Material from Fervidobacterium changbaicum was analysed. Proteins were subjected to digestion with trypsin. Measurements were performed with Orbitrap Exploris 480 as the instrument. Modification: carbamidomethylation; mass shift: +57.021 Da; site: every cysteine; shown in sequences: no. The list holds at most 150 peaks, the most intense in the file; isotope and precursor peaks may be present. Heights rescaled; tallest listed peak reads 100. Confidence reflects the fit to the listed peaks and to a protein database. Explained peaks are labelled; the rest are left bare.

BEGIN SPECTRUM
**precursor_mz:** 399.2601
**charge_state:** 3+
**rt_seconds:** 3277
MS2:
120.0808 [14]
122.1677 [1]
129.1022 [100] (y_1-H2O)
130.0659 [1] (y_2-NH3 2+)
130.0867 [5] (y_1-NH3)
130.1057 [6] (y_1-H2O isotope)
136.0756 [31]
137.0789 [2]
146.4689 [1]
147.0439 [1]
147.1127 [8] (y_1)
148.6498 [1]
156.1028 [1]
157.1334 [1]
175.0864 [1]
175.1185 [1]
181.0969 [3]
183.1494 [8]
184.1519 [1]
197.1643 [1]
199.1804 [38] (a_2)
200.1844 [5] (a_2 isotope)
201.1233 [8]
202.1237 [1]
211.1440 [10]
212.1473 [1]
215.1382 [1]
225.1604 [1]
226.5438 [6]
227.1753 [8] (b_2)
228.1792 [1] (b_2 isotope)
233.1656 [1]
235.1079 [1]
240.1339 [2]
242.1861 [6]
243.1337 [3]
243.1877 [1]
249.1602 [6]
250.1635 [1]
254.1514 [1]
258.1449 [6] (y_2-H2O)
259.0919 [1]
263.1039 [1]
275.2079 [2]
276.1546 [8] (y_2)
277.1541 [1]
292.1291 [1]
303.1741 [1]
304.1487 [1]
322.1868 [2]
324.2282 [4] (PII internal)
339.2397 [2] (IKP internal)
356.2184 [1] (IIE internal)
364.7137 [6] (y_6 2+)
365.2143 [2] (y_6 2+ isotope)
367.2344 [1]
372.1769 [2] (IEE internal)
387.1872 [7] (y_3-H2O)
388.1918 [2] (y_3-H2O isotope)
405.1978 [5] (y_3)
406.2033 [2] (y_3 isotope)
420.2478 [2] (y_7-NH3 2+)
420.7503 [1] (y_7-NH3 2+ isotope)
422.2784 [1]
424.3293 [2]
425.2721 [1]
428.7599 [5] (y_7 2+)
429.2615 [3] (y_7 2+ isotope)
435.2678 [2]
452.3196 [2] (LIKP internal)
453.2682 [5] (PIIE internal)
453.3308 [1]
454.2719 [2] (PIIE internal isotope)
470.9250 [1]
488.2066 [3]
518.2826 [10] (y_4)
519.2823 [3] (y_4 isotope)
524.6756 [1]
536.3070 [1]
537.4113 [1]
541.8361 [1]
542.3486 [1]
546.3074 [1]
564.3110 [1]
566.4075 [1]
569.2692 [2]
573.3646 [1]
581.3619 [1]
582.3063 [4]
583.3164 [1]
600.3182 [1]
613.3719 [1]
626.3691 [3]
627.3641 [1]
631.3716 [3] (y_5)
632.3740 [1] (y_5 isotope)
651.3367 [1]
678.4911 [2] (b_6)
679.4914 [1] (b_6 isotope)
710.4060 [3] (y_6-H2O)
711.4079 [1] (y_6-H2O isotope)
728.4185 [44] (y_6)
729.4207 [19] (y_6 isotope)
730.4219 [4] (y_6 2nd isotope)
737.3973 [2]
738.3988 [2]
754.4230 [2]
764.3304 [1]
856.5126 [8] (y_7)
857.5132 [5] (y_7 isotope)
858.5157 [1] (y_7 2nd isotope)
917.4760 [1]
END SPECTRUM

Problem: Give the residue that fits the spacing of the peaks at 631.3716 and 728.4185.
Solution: Taking the difference yields 97.0469, in agreement with proline (P), residue mass 97.0528.

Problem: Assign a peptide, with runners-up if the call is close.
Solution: LLIKPIIEEK
Assignment confidence: 99%

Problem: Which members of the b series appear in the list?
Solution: b2 and b6.

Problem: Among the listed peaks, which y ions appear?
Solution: y1, y2, y3, y4, y5, y6 and y7.

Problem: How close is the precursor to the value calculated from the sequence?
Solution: The calculated m/z equals 399.2602; accordingly, the error equals -0.2 ppm.

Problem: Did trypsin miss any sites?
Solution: Count: 0.